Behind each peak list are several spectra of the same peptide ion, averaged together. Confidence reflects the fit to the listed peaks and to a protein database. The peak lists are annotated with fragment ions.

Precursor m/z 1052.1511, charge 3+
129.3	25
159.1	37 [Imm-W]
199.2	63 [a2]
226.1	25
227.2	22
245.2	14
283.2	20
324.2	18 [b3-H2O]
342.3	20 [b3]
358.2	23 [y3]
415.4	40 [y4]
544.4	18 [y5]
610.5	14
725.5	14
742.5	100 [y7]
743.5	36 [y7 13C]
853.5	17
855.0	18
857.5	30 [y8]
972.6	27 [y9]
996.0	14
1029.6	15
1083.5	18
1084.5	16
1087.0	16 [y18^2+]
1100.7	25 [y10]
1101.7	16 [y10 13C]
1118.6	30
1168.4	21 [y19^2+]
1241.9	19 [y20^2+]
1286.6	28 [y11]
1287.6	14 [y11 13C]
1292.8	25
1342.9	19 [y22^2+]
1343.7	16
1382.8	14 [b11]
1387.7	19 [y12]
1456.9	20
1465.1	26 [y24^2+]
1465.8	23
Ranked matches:
- LIDETTFYDRQWQATWQDDPTEGPKN (prob. 99%)
Mods: none; Theoretical neutral mass: 3153.4316 Da; Explained intensity: 65%; Bonds covered: 16 of 25

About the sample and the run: Taxonomy: Zea mays. Peptides were fragmented with HCD. Fragment tolerance: 0.5 m/z.